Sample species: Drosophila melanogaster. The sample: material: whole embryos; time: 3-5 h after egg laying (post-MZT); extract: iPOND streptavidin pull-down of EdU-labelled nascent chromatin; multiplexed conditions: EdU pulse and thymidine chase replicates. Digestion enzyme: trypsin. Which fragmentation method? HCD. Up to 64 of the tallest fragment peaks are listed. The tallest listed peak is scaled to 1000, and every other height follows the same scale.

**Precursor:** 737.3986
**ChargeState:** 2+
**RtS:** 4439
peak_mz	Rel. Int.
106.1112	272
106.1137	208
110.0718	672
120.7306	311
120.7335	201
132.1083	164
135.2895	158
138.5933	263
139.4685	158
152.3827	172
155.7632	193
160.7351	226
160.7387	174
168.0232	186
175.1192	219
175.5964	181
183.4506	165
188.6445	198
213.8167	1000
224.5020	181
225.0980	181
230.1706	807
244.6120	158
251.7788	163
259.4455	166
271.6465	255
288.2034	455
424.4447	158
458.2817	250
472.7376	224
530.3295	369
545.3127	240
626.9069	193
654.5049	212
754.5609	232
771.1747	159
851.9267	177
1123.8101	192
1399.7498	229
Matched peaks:
y1: 175.1192
y2: 288.2034
y4: 530.3295
b2: 458.2817
b3: 545.3127
b6 2+: 472.7376
H immonium: 110.0718
whole tag: 230.1706
Best hit: (+229.16)-VESHFDLELR
Confidence in the match: firm
Theoretical neutral mass: 1472.7826 Da; Explained intensity: 32%; Species: Drosophila melanogaster; Precursor neutral mass: 1472.783 Da